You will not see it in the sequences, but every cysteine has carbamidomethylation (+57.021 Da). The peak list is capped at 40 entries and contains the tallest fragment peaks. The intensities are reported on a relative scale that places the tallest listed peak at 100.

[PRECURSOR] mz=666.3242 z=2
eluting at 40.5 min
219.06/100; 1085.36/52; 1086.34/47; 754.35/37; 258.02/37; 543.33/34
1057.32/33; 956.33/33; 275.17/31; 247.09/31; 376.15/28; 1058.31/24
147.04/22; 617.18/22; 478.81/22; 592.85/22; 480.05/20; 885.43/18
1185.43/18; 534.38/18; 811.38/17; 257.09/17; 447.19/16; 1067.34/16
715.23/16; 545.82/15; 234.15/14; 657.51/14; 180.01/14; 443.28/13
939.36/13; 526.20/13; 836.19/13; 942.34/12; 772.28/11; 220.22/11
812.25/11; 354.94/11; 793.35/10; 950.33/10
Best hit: FVEAMHNLDQK
How sure: very strong
Mods: none
Elemental formula: C58H90N16O18S
Monoisotopic mass: 1330.6340 Da
Mass error: -0.1 ppm
Intensity explained: 74%
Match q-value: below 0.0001
Protein: Fructose-1,6-bisphosphatase (glpX, D6GTZ3)
Location: 309-319
Order not fixed by the main ion series: N7-L8
Annotation:
219.06/100 a2; 1085.36/52 y9; 1086.34/47 none; 754.35/37 y6; 258.02/37 none; 543.33/34 y9 2+
1057.32/33 b9; 956.33/33 y8; 275.17/31 y2; 247.09/31 b2; 376.15/28 b3; 1058.31/24 b9 13C
147.04/22 y1; 617.18/22 y5; 478.81/22 y8 2+; 592.85/22 y10 2+; 480.05/20 none; 885.43/18 y7
1185.43/18 b10; 534.38/18 y9-H2O 2+; 811.38/17 b7-H2O; 257.09/17 y2-H2O; 447.19/16 b4; 1067.34/16 y9-H2O
715.23/16 b6; 545.82/15 none; 234.15/14 none; 657.51/14 parent-H2O 2+; 180.01/14 none; 443.28/13 y7 2+
939.36/13 y8-NH3; 526.20/13 none; 836.19/13 none; 942.34/12 b8; 772.28/11 none; 220.22/11 none
812.25/11 none; 354.94/11 none; 793.35/10 none; 950.33/10 none

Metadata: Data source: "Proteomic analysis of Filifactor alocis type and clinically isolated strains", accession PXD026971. The sample derives from Filifactor alocis. Experimental condition: material: cells; medium: fastidious anaerobe agar; time: 3 days; extract: tryptic digest (PreOmics iST). The enzyme used for digestion was trypsin. Instrument: Orbitrap Fusion; fragmentation: HCD. Fragment m/z values are accurate only to about 0.5.